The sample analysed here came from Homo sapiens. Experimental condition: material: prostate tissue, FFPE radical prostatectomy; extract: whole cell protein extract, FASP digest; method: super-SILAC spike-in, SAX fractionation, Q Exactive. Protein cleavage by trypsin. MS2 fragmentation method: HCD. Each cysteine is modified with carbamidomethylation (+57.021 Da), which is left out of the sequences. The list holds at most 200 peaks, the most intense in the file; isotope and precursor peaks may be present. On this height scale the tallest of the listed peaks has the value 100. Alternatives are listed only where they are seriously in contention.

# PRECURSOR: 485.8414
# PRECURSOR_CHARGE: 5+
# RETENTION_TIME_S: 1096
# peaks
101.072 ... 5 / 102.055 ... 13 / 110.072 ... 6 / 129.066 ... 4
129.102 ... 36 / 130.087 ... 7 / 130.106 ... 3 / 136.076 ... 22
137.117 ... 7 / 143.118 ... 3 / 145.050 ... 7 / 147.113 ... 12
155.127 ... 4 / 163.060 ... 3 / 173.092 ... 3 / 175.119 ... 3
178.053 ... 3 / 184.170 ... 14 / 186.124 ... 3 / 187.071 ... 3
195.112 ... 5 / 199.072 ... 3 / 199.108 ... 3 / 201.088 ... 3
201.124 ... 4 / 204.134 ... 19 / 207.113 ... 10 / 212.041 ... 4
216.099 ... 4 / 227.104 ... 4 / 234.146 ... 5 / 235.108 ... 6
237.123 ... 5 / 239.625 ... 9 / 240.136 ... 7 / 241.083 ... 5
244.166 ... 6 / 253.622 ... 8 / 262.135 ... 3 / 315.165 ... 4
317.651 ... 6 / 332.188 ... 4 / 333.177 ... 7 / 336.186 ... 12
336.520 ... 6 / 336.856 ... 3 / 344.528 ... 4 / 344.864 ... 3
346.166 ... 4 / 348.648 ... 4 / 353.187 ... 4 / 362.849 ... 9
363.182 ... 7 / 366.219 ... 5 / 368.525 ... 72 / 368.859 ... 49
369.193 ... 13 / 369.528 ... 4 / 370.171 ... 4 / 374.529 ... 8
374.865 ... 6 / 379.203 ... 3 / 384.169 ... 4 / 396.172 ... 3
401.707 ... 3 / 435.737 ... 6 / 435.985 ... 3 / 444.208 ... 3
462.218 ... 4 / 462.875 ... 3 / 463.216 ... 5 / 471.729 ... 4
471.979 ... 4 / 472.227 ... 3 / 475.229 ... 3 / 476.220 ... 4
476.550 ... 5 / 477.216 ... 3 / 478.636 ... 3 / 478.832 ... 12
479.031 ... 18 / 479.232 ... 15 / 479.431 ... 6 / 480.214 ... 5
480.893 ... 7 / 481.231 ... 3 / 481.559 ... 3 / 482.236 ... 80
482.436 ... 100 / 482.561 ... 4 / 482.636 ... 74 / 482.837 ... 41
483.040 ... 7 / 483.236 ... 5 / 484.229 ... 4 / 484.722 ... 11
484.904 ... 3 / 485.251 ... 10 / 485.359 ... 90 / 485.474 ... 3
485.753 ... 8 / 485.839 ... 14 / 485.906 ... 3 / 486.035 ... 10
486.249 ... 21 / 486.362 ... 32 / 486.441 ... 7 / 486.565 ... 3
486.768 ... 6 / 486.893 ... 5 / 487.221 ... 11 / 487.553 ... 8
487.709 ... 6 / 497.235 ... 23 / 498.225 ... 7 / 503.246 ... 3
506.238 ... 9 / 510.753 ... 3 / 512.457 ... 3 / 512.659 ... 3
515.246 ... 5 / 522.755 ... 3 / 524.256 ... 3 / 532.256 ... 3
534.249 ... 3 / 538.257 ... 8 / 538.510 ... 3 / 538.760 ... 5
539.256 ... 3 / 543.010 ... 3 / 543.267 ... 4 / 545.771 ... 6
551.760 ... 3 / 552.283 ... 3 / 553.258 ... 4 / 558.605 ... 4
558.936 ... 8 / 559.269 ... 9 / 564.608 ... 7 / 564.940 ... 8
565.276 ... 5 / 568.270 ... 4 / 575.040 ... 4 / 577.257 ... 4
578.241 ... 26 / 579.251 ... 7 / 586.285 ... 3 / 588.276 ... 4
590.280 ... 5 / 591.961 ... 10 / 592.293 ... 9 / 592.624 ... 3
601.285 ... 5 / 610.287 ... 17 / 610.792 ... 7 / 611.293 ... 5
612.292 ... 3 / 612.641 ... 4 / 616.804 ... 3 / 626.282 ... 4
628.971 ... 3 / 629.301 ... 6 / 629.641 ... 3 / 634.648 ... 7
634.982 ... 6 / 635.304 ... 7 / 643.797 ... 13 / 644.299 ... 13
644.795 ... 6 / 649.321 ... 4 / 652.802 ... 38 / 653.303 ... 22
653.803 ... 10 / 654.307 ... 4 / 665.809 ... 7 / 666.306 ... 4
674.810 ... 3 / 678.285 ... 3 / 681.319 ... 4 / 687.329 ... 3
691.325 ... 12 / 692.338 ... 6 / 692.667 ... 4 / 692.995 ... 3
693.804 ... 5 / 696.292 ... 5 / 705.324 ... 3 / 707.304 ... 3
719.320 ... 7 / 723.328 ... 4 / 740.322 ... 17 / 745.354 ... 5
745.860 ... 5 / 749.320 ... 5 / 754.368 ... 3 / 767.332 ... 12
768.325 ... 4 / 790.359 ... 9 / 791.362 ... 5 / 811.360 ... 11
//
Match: EKEHQVVRNEEQKAEQEEGK picked at isotope +1
P(correct): 70%
Also possible: EKEHQVVRN[+0.9840]EEQKAEQEEGK (prob. 10%)
Either deamidation, or the instrument picked a heavier isotope.
Protein: Pinin (PNN, Q9H307)
Organism: Homo sapiens
Neutral mass: 2424.171 Da (M+1 peak)
Matched peaks for the leading candidate: 482.44 [precursor-NH3^5 isotope], 482.24 [precursor-NH3^5], 482.64 [precursor-NH3^5 2nd isotope], 482.84 [precursor-NH3^5 3rd isotope], 652.80 [y11++], 129.10 [y1-H2O+], 653.30 [y11++ isotope], 204.13 [y2+], 644.30 [y11-H2O++ isotope], 643.80 [y11-H2O++], 102.06 [a1+], 336.19 [b8+++], 147.11 [y1+], 653.80 [y11++ 2nd isotope], 506.24 [b4-H2O+], 790.36 [y7+], 559.27 [y14+++ 2nd isotope], 558.94 [y14+++ isotope], 253.62 [b4-H2O++], 240.14 [b2-H2O+], 719.32 [y6+], 333.18 [y3+], 130.09 [y1-NH3+], 110.07 [Imm-H], 336.52 [b8+++ isotope], 644.80 [y11-H2O++ 2nd isotope], 317.65 [b5-H2O++], 745.35 [b12-NH3++], 101.07 [Imm-Q], 590.28 [y5+], 515.25 [y9-NH3++], 791.36 [y7+ isotope], 745.86 [b12-NH3++ isotope], 588.28 [y10++], 558.61 [y14+++], 462.22 [y4+], 654.31 [y11++ 3rd isotope], 315.17 [y3-H2O+], 130.11 [y1-H2O+ isotope], 444.21 [y4-H2O+], 552.28 [b9-NH3++], 186.12 [y2-H2O+], 336.86 [b8+++ 2nd isotope], 616.80 [b10-NH3++]